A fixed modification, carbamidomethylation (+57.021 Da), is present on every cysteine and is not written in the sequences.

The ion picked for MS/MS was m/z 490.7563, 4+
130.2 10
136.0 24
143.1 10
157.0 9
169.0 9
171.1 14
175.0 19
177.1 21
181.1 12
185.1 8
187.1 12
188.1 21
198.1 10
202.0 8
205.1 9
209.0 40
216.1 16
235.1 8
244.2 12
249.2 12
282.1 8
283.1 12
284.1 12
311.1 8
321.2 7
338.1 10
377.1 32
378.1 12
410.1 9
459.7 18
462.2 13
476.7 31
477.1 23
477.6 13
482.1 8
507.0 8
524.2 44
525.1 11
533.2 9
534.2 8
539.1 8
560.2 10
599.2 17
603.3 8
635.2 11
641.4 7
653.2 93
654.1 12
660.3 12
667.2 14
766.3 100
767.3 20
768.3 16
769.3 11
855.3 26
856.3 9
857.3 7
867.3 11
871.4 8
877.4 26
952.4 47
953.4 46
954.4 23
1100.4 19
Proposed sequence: HAPAILGFSNPSTNSYKR
Reliability: firm, 98%
Mods: none | Calculated monoisotopic mass: 1958.9963 Da | Explained intensity: 28% | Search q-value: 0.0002 | Stretches of unproven order: H1-A2, P3-A4, F8-N10, N14-K17
Annotated peaks:
130.2 10 ?
136.0 24 Imm-Y
143.1 10 ?
157.0 9 ?
169.0 9 ?
171.1 14 ?
175.0 19 y1
177.1 21 ?
181.1 12 a2
185.1 8 ?
187.1 12 ?
188.1 21 ?
198.1 10 ?
202.0 8 ?
205.1 9 ?
209.0 40 b2
216.1 16 ?
235.1 8 ?
244.2 12 ?
249.2 12 ?
282.1 8 ?
283.1 12 ?
284.1 12 ?
311.1 8 ?
321.2 7 ?
338.1 10 ?
377.1 32 b4
378.1 12 b4 isotope
410.1 9 ?
459.7 18 ?
462.2 13 a5
476.7 31 y8 2+
477.1 23 ?
477.6 13 ?
482.1 8 ?
507.0 8 ?
524.2 44 ?
525.1 11 ?
533.2 9 ?
534.2 8 ?
539.1 8 ?
560.2 10 ?
599.2 17 ?
603.3 8 b6
635.2 11 ?
641.4 7 ?
653.2 93 ?
654.1 12 ?
660.3 12 b7
667.2 14 y5
766.3 100 ?
767.3 20 ?
768.3 16 y6
769.3 11 ?
855.3 26 y7
856.3 9 y7 isotope
857.3 7 ?
867.3 11 ?
871.4 8 ?
877.4 26 ?
952.4 47 y8
953.4 46 ?
954.4 23 ?
1100.4 19 ?

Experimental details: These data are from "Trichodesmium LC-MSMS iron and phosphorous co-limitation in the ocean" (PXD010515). Source organism: Trichodesmium erythraeum IMS101. Sample conditions: strain: IMS101. The digest was prepared with trypsin. The experiment used Orbitrap Fusion as its mass spectrometer. Fragment masses are of low resolution, good to about 0.5 m/z.